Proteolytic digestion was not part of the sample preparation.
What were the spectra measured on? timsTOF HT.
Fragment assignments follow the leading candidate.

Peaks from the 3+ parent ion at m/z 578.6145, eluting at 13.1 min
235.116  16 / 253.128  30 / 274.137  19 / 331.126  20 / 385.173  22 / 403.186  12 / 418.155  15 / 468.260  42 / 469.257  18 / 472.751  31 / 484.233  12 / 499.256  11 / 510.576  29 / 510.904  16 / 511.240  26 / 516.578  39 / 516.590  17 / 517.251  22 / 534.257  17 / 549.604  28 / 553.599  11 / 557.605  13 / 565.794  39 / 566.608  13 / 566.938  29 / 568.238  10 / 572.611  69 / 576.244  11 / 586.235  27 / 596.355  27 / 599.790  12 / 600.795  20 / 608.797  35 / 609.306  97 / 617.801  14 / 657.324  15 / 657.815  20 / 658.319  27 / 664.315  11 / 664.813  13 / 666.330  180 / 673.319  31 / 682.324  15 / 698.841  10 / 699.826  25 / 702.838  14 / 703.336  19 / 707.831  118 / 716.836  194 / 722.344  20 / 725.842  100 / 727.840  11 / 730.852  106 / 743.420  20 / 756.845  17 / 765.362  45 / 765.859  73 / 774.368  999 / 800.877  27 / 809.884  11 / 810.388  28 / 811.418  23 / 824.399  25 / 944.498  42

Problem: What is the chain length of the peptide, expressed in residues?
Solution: 15 residues.

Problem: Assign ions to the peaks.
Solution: y2 at 253.128, b3 at 274.137, SEN internal at 331.126, b4-H2O at 385.173, b4 at 403.186, SENS internal at 418.155, y4 at 468.260, y8²⁺ at 472.751, y13³⁺ at 516.578, y14³⁺ at 549.604, y9²⁺ at 565.794, p-H2O³⁺ at 572.611, y5 at 596.355, y10-NH3²⁺ at 600.795, y10²⁺ at 609.306, y11-H2O²⁺ at 657.324, y11-NH3²⁺ at 657.815, y11-NH3²⁺ M+1 at 658.319, y11²⁺ at 666.330, y12-NH3²⁺ at 722.344, y12²⁺ at 730.852, y6 at 743.420, y13-H2O²⁺ at 765.362, y13-NH3²⁺ at 765.859, y13²⁺ at 774.368, b14-H2O²⁺ at 800.877, b14²⁺ at 809.884, y8 at 944.498

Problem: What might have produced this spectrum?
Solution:
1) SVSENSWSNFKSKHP, 0.99